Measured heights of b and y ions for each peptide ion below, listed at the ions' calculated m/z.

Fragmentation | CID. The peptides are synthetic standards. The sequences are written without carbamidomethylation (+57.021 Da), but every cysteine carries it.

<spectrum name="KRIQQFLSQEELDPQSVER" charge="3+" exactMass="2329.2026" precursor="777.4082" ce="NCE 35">
<m_z>285.203 304.162 358.190 398.287 401.240 403.230 415.704 457.782 472.246 490.262 501.298 526.346 536.767 565.327 601.288 618.321 629.849 654.405 665.318 694.370 708.834 715.373 750.912 765.376 801.473 808.426 830.400 838.910 856.952 902.939 914.557 920.981 943.484 964.497 966.969 1001.589 1014.031 1023.511 1072.527 1078.553 1101.561 1129.648 1201.570 1258.690 1329.628 1387.733 1416.660 1500.817 1529.744 1615.844 1676.813 1712.897</m_z>
<rel>0.01 0.03 0.07 0.01 0.01 0.02 0.01 0.04 0.01 0.07 0.01 0.03 0.01 0.04 0.02 0.04 0.17 0.05 0.02 0.32 0.03 0.90 0.36 0.04 0.05 1.00 0.33 0.01 0.01 0.01 0.13 0.02 0.22 0.03 0.01 0.04 0.03 0.01 0.16 0.07 0.03 0.03 0.09 0.01 0.01 0.01 0.04 0.01 0.01 0.02 0.01 0.01</rel>
<assignment>"b2" "y2" "y6^2" "b3" "b6^2" "y3" "y7^2" "b7^2" "y8^2" "y4" "b8^2" "b4" "y9^2" "b9^2" "y10^2" "y5" "b10^2" "b5" "y11^2" "b11^2" "y12^2" "y6" "b12^2" "y13^2" "b6" "b13^2" "y7" "y14^2" "b14^2" "y15^2" "b7" "b15^2" "y8" "b16^2" "y16^2" "b8" "b17^2" "y17^2" "y9" "b18^2" "y18^2" "b9" "y10" "b10" "y11" "b11" "y12" "b12" "y13" "b13" "y14" "b14"</assignment>
</spectrum>

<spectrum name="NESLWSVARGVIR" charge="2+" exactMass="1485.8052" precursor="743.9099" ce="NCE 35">
<m_z>244.093 288.203 331.125 336.219 387.271 429.269 444.209 444.293 522.267 522.309 578.851 600.312 600.394 622.367 656.854 671.431 686.888 717.320 770.500 816.389 857.532 887.426 1043.527 1043.611 1100.548 1156.695 1199.617 1243.727 1312.701 1372.770</m_z>
<rel>0.02 0.01 0.01 0.01 0.02 0.03 0.03 0.03 0.01 0.01 0.02 0.01 0.01 0.13 0.05 0.03 0.04 0.29 1.00 0.01 0.01 0.01 0.03 0.03 0.01 0.01 0.02 0.02 0.06 0.01</rel>
<assignment>"b2" "y2" "b3" "y6^2" "y3" "y8^2" "b4" "y4" "b9^2" "y9^2" "y10^2" "b11^2" "y5" "y11^2" "b12^2" "y6" "y12^2" "b6" "y7" "b7" "y8" "b8" "b9" "y9" "b10" "y10" "b11" "y11" "b12" "y12"</assignment>
</spectrum>

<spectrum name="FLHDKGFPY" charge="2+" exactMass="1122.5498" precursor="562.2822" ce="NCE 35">
<m_z>182.081 257.126 261.160 279.134 321.174 349.685 363.676 398.219 423.219 426.202 432.206 471.745 483.224 488.748 513.246 611.319 641.341 698.362 726.346 845.430 863.405 942.483 976.489</m_z>
<rel>0.17 0.01 0.04 0.22 0.01 0.05 0.01 0.14 0.03 0.04 0.50 1.00 0.01 0.36 0.05 0.01 0.01 0.03 0.09 0.24 0.12 0.22 0.03</rel>
<assignment>"y1" "b4^2" "b2" "y2" "b5^2" "b6^2" "y6^2" "b3" "b7^2" "y3" "y7^2" "b8^2" "y4" "y8^2" "b4" "y5" "b5" "b6" "y6" "b7" "y7" "b8" "y8"</assignment>
</spectrum>

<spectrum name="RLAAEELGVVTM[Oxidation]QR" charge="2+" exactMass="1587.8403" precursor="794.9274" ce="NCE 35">
<m_z>270.192 303.178 341.230 392.222 412.267 420.732 450.213 460.255 470.267 541.309 551.261 570.325 589.298 650.329 660.335 670.352 716.877 749.397 783.436 806.419 840.457 919.503 939.526 1038.594 1048.546 1139.642 1177.588 1248.625 1286.677 1319.662 1414.736 1432.746</m_z>
<rel>0.06 0.10 0.08 0.03 0.13 0.05 0.05 0.04 0.17 0.80 0.13 0.09 0.07 0.13 0.05 1.00 0.09 0.31 0.30 0.18 0.19 0.69 0.65 0.88 0.55 0.39 0.07 0.06 0.14 0.07 0.26 0.27</rel>
<assignment>"b2" "y2" "b3" "b7^2" "b4" "b8^2" "y3" "y8^2" "b9^2" "b5" "y4" "b11^2" "y10^2" "y5" "y12^2" "b6" "y13^2" "y6" "b7" "y7" "b8" "y8" "b9" "b10" "y9" "b11" "y10" "y11" "b12" "y12" "b13" "y13"</assignment>
</spectrum>

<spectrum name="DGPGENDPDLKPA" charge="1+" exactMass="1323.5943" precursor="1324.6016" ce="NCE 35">
<m_z>428.287 456.173 543.314 570.215 640.366 685.242 755.393 782.295 869.436 897.322 998.479 1010.406 1055.500 1138.501 1152.553 1209.575 1235.554</m_z>
<rel>0.02 0.01 0.01 0.05 0.30 0.10 0.01 0.06 0.04 0.18 0.01 0.38 0.05 0.28 0.06 1.00 0.02</rel>
<assignment>"y4" "b5" "y5" "b6" "y6" "b7" "y7" "b8" "y8" "b9" "y9" "b10" "y10" "b11" "y11" "y12" "b12"</assignment>
</spectrum>

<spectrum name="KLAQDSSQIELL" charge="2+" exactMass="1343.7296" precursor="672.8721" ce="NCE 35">
<m_z>242.186 245.186 313.223 374.229 441.282 486.261 487.313 550.783 556.309 607.325 643.341 730.373 971.516 1100.558 1103.558 1213.642 1216.642</m_z>
<rel>0.15 0.08 0.04 0.21 0.05 0.16 0.06 0.16 0.09 1.00 0.14 0.03 0.10 0.42 0.05 0.04 0.01</rel>
<assignment>"b2" "y2" "b3" "y3" "b4" "b9^2" "y4" "b10^2" "b5" "b11^2" "b6" "b7" "b9" "b10" "y10" "b11" "y11"</assignment>
</spectrum>

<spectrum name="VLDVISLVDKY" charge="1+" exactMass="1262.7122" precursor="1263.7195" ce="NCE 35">
<m_z>425.203 427.255 524.271 540.339 627.371 637.356 724.388 740.455 837.472 839.524 936.540 954.551 1051.567 1082.646 1164.651</m_z>
<rel>0.05 0.18 0.13 0.21 0.54 0.22 0.65 0.50 0.22 0.46 0.54 0.22 0.14 1.00 0.03</rel>
<assignment>"y3" "b4" "y4" "b5" "b6" "y5" "y6" "b7" "y7" "b8" "y8" "b9" "y9" "b10" "y10"</assignment>
</spectrum>

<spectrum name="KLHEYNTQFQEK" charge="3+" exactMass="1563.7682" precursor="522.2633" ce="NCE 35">
<m_z>147.113 202.611 242.186 254.648 276.145 276.155 336.179 340.174 379.245 390.698 393.201 404.214 443.725 447.719 507.754 508.288 529.251 551.282 581.288 593.772 645.317 662.302 671.351 679.341 709.839 718.844 780.389 785.394 886.442 894.432 1014.500 1057.495 1186.537 1289.627</m_z>
<rel>0.01 0.01 0.03 0.01 0.09 0.09 0.13 0.02 0.16 0.13 0.21 0.11 0.37 0.03 0.56 0.56 0.01 1.00 0.12 0.06 0.09 0.23 0.09 0.41 0.27 0.10 0.37 0.14 0.05 0.13 0.02 0.03 0.01 0.01</rel>
<assignment>"y1" "y3^2" "b2" "b4^2" "y4^2" "y2" "b5^2" "y5^2" "b3" "y6^2" "b6^2" "y3" "b7^2" "y7^2" "b8^2" "b4" "y8^2" "y4" "b9^2" "y9^2" "b10^2" "y10^2" "b5" "y5" "b11^2" "y11^2" "y6" "b6" "b7" "y7" "b8" "y8" "y9" "b10"</assignment>
</spectrum>

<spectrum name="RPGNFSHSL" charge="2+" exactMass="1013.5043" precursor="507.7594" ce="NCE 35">
<m_z>213.116 219.134 222.116 254.161 356.193 381.182 398.696 425.226 442.212 443.225 572.294 590.293 659.326 761.358 796.385 858.410 883.417</m_z>
<rel>0.01 0.09 0.01 0.06 0.05 0.01 0.46 0.06 1.00 0.04 0.05 0.01 0.17 0.04 0.20 0.02 0.01</rel>
<assignment>"b4^2" "y2" "y4^2" "b2" "y3" "y7^2" "b7^2" "b4" "b8^2" "y4" "b5" "y5" "b6" "y7" "b7" "y8" "b8"</assignment>
</spectrum>

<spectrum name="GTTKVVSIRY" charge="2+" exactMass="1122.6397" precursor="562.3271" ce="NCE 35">
<m_z>159.076 182.081 244.147 260.124 319.187 337.198 338.182 388.219 432.769 451.266 471.790 483.293 487.287 533.816 538.298 586.356 637.367 673.388 736.435 786.472 864.530 942.573 965.578 1066.625</m_z>
<rel>0.01 0.03 0.01 0.01 0.01 0.01 0.05 0.04 0.20 0.12 0.28 0.19 0.28 0.04 0.42 0.10 1.00 0.02 0.89 0.02 0.10 0.03 0.03 0.01</rel>
<assignment>"b2" "y1" "b5^2" "b3" "y5^2" "b7^2" "y2" "b4" "y7^2" "y3" "b9^2" "y8^2" "b5" "y9^2" "y4" "b6" "y5" "b7" "y6" "b8" "y7" "b9" "y8" "y9"</assignment>
</spectrum>

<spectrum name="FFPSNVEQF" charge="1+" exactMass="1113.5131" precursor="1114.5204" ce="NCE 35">
<m_z>392.197 423.187 479.229 522.256 593.272 636.299 692.340 723.331 820.384 821.383 949.441 967.452</m_z>
<rel>0.01 0.01 0.01 0.01 0.02 0.02 0.16 0.01 1.00 0.12 0.21 0.02</rel>
<assignment>"b3" "y3" "b4" "y4" "b5" "y5" "b6" "y6" "y7" "b7" "b8" "y8"</assignment>
</spectrum>